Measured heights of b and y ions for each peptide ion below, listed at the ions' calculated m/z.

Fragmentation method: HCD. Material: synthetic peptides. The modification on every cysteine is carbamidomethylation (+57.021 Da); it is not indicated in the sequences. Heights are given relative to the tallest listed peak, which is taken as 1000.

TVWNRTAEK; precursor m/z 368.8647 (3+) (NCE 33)
147.1128	750 (y1)
201.1234	250 (b2)
276.1554	130 (y2)
347.1925	70 (y3)
359.6957	140 (y6++)
387.2027	20 (b3)
448.2402	100 (y4)
452.7354	730 (y7++)
501.2456	20 (b4)
502.2696	60 (y8++)
604.3413	170 (y5)
657.3467	40 (b5)
718.3842	1000 (y6)
829.4315	80 (b7)
904.4636	190 (y7)

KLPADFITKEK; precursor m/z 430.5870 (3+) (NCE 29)
147.1128	90 (y1)
242.1863	70 (b2)
253.1527	30 (y4++)
276.1554	110 (y2)
309.6947	50 (y5++)
383.2289	80 (y6++)
404.2504	90 (y3)
410.2762	20 (b4)
440.7424	10 (y7++)
476.2609	30 (y8++)
505.2980	620 (y4)
524.7873	1000 (y9++)
572.3240	20 (b10++)
581.3293	80 (y10++)
618.3821	240 (y5)
672.3715	180 (b6)
765.4505	100 (y6)
785.4556	10 (b7)
880.4775	210 (y7)
951.5146	190 (y8)
1048.5674	10 (y9)

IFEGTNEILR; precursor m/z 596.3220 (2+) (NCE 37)
175.1190	210 (y1)
261.1598	180 (b2)
288.2030	100 (y2)
401.2871	110 (y3)
530.3297	70 (y4)
644.3726	120 (y5)
745.4203	100 (y6)
802.4418	760 (y7)
931.4843	1000 (y8)
1078.5527	230 (y9)

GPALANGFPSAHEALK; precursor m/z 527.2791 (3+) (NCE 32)
147.1128	80 (y1)
155.0815	370 (b2)
226.1186	490 (b3)
260.1969	30 (y2)
299.1714	30 (y5++)
331.2340	40 (y3)
339.2027	60 (b4)
378.2060	10 (y7++)
410.2398	30 (b5)
426.7323	520 (y8++)
460.2766	50 (y4)
500.2665	50 (y9++)
524.2827	30 (b6)
528.7773	40 (y10++)
581.3042	40 (b7)
585.7988	50 (y11++)
597.3355	80 (y5)
621.3173	90 (y12++)
668.3726	70 (y6)
677.8593	40 (y13++)
713.3779	30 (y14++)
755.4046	140 (y7)
852.4574	1000 (y8)
999.5258	40 (y9)
1056.5472	80 (y10)
1170.5902	30 (y11)
1241.6273	20 (y12)

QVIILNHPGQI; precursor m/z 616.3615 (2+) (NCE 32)
132.1019	190 (y1)
228.1343	650 (b2)
260.1605	50 (y2)
317.1819	100 (y3)
341.2183	240 (b3)
414.2347	1000 (y4)
454.3024	80 (b4)
551.2936	280 (y5)
665.3365	440 (y6)
778.4206	960 (y7)
891.5047	950 (y8)
1004.5887	860 (y9)
1103.6571	50 (y10)

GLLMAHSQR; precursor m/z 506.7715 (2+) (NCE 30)
171.1128	280 (b2)
175.1190	130 (y1)
264.1379	150 (y4++)
284.1969	500 (b3)
299.6564	180 (y5++)
303.1775	60 (y2)
365.1767	350 (y6++)
390.2096	270 (y3)
415.2374	40 (b4)
421.7187	590 (y7++)
478.2607	50 (y8++)
486.2745	10 (b5)
527.2685	580 (y4)
598.3056	960 (y5)
623.3334	40 (b6)
729.3461	1000 (y6)
838.4240	10 (b8)
842.4301	410 (y7)

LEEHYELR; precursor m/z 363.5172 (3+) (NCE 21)
175.1190	33 (y1)
243.1339	66 (b2)
255.1214	22 (b4++)
288.2030	121 (y2)
290.6581	33 (y4++)
359.1876	330 (y5++)
417.2456	110 (y3)
423.7089	297 (y6++)
488.2302	1000 (y7++)
509.2354	22 (b4)
580.3090	209 (y4)
717.3679	44 (y5)

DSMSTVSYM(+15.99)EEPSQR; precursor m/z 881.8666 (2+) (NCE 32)
175.1190	90 (y1)
203.0663	120 (b2)
334.1067	160 (b3)
421.1388	30 (b4)
487.2623	1000 (y4)
616.3049	170 (y5)
745.3475	230 (y6)
892.3829	170 (y7)
1055.4463	250 (y8)
1142.4783	780 (y9)
1241.5466	240 (y10)
1342.5944	100 (y11)
1429.6263	100 (y12)

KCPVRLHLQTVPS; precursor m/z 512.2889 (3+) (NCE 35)
106.0499	10 (y1)
203.1026	1000 (y2)
289.1329	90 (b2)
446.2527	50 (b7++)
502.7947	80 (b8++)
566.8240	150 (b9++)
617.3479	190 (b10++)
666.8821	70 (b11++)
891.4982	20 (b7)
1004.5822	20 (b8)

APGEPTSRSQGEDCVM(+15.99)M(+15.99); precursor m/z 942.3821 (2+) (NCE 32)
166.0532	190 (y1)
169.0972	140 (b2)
226.1186	180 (b3)
313.0887	1000 (y2)
355.1612	600 (b4)
412.1570	90 (y3)
572.1877	80 (y4)
736.8072	150 (b14++)
765.3051	120 (y13++)
786.3414	110 (b15++)
859.8591	80 (b16++)
883.4268	70 (b9)
906.8635	140 (y16++)
1011.4854	150 (b10)
1197.5494	100 (b12)
1312.5764	250 (b13)
1472.6071	90 (b14)
1529.6029	160 (y13)
1571.6754	110 (b15)

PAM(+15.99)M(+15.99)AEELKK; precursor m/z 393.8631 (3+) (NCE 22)
147.1128	727 (y1)
169.0972	227 (b2)
194.6496	182 (y3++)
259.1708	273 (y4++)
275.2078	318 (y2)
316.1326	273 (b3)
388.2918	455 (y3)
463.1680	455 (b4)
506.2461	318 (y8++)
517.2383	136 (b9++)
517.3344	1000 (y4)
534.2051	409 (b5)
541.7646	636 (y9++)
646.3770	818 (y5)
663.2477	227 (b6)
717.4141	182 (y6)
792.2903	91 (b7)
864.4495	91 (y7)

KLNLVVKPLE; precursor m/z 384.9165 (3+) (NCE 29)
148.0604	160 (y1)
242.1863	30 (b2)
261.1445	80 (y2)
293.1840	20 (y5++)
356.2292	230 (b3)
358.1973	1000 (y3)
446.8026	30 (b8++)
469.3133	780 (b4)
486.2922	190 (y4)
503.3446	30 (b9++)
568.3817	90 (b5)
585.3607	470 (y5)
667.4501	40 (b6)
684.4291	30 (y6)
795.5451	20 (b7)

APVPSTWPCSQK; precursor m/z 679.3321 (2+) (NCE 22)
169.0972	231 (b2)
268.1656	385 (b3)
545.7529	923 (y9++)
595.2872	231 (y10++)
619.2868	154 (y5)
1090.4987	1000 (y9)
1189.5670	77 (y10)

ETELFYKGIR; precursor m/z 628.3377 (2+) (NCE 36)
175.1190	130 (y1)
231.0975	140 (b2)
345.2245	230 (y3)
360.1401	180 (b3)
473.3195	410 (y4)
636.3828	740 (y5)
783.4512	1000 (y6)
896.5353	340 (y7)
1025.5779	460 (y8)